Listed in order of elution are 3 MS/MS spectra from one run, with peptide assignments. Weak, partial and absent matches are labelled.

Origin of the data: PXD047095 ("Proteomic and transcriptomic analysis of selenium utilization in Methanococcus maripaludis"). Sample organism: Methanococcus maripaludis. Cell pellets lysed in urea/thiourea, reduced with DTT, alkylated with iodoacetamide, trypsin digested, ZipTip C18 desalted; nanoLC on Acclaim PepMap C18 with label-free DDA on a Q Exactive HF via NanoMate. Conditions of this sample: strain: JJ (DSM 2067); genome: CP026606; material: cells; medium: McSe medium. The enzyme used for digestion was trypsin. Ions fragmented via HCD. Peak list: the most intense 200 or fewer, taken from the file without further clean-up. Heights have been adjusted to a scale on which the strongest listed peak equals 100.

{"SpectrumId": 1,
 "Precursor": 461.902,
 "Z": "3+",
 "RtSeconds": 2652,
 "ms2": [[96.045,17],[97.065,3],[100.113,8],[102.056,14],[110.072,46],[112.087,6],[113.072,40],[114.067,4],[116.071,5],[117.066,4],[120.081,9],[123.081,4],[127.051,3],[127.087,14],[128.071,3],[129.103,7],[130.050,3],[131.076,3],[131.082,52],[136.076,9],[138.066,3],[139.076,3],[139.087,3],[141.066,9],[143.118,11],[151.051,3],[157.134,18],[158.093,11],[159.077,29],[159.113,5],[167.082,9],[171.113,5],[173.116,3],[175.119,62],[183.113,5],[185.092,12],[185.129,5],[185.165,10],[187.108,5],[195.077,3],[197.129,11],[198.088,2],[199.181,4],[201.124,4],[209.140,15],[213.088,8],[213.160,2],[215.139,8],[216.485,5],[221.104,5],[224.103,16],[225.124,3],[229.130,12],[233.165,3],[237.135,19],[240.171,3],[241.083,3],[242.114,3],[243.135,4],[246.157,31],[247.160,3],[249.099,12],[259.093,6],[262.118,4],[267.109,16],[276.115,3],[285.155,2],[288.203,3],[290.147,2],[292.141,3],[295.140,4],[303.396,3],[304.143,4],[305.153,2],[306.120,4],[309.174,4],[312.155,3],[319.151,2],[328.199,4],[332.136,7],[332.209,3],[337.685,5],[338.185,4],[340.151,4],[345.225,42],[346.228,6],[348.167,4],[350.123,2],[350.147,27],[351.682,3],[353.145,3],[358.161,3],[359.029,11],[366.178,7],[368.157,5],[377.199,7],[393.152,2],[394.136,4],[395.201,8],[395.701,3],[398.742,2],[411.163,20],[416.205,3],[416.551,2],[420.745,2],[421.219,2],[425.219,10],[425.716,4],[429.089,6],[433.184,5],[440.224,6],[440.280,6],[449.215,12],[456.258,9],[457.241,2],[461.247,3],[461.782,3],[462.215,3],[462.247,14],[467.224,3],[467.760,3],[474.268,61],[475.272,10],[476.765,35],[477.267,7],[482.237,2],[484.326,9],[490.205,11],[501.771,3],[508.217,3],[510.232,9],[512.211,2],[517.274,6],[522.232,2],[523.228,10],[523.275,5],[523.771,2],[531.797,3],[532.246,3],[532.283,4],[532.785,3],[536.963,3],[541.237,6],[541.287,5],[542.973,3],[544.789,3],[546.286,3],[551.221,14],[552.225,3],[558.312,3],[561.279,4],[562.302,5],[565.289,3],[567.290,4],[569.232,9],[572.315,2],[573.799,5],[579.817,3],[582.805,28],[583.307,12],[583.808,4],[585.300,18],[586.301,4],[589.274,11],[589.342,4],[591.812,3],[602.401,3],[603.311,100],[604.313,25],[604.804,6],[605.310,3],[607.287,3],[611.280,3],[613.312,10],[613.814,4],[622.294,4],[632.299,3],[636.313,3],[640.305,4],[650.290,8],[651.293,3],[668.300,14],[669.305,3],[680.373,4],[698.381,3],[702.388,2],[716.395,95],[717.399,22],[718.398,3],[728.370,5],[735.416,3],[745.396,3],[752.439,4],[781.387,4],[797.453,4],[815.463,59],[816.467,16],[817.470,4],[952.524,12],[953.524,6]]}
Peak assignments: -
Possible sequences: unassigned

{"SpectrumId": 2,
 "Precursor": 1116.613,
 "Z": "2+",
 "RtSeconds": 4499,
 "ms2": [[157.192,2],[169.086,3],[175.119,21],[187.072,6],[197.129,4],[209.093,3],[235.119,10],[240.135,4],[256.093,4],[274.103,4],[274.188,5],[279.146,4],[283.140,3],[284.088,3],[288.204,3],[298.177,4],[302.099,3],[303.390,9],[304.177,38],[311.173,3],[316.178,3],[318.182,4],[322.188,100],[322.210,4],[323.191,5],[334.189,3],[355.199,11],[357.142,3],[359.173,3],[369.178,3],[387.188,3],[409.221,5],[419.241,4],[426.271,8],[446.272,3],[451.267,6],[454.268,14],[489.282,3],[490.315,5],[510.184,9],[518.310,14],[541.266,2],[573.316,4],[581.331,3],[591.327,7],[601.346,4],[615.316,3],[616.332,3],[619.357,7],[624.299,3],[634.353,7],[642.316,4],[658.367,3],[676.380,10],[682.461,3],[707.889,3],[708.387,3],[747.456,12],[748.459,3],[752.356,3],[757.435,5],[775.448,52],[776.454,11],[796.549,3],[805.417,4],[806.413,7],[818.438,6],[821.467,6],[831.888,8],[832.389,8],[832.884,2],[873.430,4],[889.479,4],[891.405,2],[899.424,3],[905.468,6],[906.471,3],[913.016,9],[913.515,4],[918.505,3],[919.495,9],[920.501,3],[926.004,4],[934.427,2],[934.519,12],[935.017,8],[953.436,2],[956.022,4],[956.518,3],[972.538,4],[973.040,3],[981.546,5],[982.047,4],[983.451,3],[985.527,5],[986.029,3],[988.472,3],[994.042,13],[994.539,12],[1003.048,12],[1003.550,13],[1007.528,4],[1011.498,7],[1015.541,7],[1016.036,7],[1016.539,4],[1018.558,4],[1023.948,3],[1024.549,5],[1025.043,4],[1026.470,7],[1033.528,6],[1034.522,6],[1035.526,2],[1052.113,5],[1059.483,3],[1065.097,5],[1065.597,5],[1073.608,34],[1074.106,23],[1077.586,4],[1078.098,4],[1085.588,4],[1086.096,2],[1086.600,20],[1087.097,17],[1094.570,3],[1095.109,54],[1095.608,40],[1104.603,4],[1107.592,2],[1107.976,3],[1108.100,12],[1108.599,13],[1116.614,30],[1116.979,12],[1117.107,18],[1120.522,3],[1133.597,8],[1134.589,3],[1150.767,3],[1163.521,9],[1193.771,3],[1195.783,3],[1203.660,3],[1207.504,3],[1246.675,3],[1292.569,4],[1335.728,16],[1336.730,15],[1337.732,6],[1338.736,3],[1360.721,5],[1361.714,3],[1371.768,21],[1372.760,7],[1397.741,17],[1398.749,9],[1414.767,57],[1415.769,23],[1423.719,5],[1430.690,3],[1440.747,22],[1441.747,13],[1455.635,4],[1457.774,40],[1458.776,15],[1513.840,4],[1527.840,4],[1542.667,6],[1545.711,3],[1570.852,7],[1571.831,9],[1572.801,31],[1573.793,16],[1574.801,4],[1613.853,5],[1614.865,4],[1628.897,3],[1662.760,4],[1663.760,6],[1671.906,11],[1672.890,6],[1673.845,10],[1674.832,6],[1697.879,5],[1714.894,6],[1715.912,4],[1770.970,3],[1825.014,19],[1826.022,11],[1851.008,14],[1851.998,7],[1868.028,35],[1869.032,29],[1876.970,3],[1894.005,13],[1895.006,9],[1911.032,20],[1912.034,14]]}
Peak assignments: 322.188: b3 | 775.448: b8 | 1457.774: y13 | 304.177: b3-H2O | 1440.747: y13-NH3 | 175.119: y1 | 1371.768: b15 | 1911.032: y18 | 1458.776: y13 iso1 | 518.310: b5 | 1912.034: y18 iso1 | 454.268: int. PVTGV | 1894.005: y18-NH3 | 1441.747: y13-NH3 iso1 | 1108.599: precursor-NH3^2 iso1 | 1108.100: precursor-NH3^2 | 747.456: a8 | 355.199: int. PVTG | 776.454: b8 iso1 | 676.380: b7 | 1895.006: y18-NH3 iso1 | 619.357: b6 | 1015.541: y19-H2O^2 | 1016.036: y19-H2O^2 iso1 | 1714.894: y16 | 323.191: b3 iso1 | 1613.853: y15 | 1697.879: y16-NH3 | 490.315: a5 | 1024.549: y19^2 | 757.435: b8-H2O | 1360.721: y12 | 298.177: int. PVT | 601.346: b6-H2O | 1715.912: y16 iso1 | 1614.865: y15 iso1 | 1016.539: y19-H2O^2 iso2 | 956.022: y18^2 | 419.241: b4 | 1025.043: y19^2 iso1 | 956.518: y18^2 iso1 | 334.189: int. HPV | 311.173: int. GVPG | 1246.675: y10 | 1361.714: y12 iso1 | 748.459: a8 iso1 | 658.367: b7-H2O | 1107.592: precursor-H2O^2
Possible sequences:
  AIHPVTGVPGGVSKALSEEK(+100.02)R - 0.30
  AIHPVTGVPGGVSK(+100.02)ALSEEKR - 0.20
  another sequence or form - 0.50

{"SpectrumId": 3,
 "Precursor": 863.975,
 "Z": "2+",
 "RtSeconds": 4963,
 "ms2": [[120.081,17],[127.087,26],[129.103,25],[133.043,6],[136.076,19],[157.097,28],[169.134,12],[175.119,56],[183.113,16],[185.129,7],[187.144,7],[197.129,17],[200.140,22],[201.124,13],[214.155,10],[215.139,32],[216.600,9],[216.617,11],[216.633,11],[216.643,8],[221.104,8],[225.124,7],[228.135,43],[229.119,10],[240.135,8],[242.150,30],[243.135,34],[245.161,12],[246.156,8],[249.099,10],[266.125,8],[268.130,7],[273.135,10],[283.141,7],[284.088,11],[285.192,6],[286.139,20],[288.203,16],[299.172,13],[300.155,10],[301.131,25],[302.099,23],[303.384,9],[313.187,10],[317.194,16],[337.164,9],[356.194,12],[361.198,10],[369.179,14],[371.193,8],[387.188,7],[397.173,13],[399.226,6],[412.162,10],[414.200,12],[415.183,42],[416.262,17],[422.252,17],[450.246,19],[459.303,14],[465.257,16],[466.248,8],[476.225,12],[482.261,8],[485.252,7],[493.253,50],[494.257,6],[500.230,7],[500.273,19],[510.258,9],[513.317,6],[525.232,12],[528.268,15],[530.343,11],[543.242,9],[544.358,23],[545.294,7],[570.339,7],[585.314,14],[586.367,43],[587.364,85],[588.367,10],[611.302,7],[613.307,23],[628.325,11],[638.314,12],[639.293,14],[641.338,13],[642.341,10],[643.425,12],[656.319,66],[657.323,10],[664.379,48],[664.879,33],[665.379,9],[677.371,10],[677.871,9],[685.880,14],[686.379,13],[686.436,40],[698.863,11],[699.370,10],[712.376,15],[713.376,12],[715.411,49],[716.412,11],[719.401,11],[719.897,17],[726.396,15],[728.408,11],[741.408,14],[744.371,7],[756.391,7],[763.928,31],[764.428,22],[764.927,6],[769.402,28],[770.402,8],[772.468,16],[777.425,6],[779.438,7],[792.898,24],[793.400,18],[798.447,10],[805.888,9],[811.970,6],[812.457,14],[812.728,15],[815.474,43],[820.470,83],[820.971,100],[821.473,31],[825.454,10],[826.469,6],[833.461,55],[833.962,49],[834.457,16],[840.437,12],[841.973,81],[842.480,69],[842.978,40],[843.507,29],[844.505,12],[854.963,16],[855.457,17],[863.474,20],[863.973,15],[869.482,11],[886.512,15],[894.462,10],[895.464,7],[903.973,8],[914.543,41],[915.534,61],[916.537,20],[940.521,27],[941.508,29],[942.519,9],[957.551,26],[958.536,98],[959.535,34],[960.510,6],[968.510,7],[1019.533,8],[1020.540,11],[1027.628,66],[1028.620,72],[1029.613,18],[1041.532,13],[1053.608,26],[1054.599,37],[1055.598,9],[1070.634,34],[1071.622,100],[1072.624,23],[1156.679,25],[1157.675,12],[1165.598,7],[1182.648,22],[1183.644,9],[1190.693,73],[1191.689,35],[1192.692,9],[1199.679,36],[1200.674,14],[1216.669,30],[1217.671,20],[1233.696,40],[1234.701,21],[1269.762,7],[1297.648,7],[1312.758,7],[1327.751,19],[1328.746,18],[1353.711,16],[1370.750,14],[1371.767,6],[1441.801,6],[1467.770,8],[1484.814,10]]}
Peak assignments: 1071.622: y9 | 958.536: y8 | 656.319: b6 | 175.119: y1 | 228.135: int. VGA | 415.183: b4 | 1054.599: y9-NH3 | 1199.679: y10 | 243.135: b2 | 959.535: y8 iso1 | 215.139: a2 | 941.508: y8-NH3 | 940.521: y8-H2O | 1053.608: y9-H2O | 1072.624: y9 iso1 | 544.358: y5 | 302.099: int. EGD | 1182.648: y10-NH3 | 286.139: int. GDL | 500.273: a5 | 855.457: precursor-H2O^2 iso1 | 288.203: y2 | 772.468: y7 | 854.963: precursor-H2O^2 | 528.268: b5 | 863.973: precursor^2 | 639.293: b6-NH3 | 1200.674: y10 iso1 | 397.173: b4-H2O | 414.200: int. GDLQ | 643.425: y6 | 638.314: b6-H2O | 284.088: int. EGD-H2O | 657.323: b6 iso1 | 1484.814: y13 | 300.155: b3 | 510.258: b5-H2O | 1055.598: y9-NH3 iso1 | 1183.644: y10-NH3 iso1 | 1467.770: y13-NH3 | 225.124: b2-H2O | 387.188: a4 | 1312.758: y11
Possible sequences:
  LEGDLQIE(+57.02)EVGAKLR - 0.75
  another sequence or form - 0.25